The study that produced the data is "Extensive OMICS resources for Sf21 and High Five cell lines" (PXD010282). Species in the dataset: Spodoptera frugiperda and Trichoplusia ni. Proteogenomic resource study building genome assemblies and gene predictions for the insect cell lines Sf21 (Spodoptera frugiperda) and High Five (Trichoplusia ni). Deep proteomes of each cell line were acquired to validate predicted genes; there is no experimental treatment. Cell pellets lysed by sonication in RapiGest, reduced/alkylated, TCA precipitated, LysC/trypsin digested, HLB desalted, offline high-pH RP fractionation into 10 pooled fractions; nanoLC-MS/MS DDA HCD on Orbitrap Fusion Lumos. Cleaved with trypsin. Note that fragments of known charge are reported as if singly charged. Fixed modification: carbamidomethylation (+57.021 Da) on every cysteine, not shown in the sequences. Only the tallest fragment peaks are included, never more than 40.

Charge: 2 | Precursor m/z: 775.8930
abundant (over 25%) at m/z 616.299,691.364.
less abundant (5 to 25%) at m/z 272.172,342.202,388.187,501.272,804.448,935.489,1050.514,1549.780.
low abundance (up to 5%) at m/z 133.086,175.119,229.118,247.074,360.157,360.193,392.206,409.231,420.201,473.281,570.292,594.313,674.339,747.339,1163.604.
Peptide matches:
#1 (pyro)-QYLLDMIPGQHPR - 99%
PTMs: cyclisation to pyroglutamate on the N-terminus; Calculated monoisotopic mass: 1549.7711 Da; Backbone bonds with an ion: 9 of 12; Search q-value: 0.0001; Measured neutral mass: 1549.771 Da
Fragment ions:
175.12 → y(1)
272.17 → y(2)
409.23 → y(3)
594.31 → y(5)
691.36 → y(6)
804.45 → y(7)
935.49 → y(8)
1050.51 → y(9)
1163.60 → y(10)
388.19 → b(3)
501.27 → b(4)
616.30 → b(5)
747.34 → b(6)
392.21 → y(3)-NH3
674.34 → y(6)-NH3
360.19 → a(3)
229.12 → int(LD)
247.07 → int(DM)
342.20 → int(LLD)
360.16 → int(LDM)
420.20 → int(PGQH)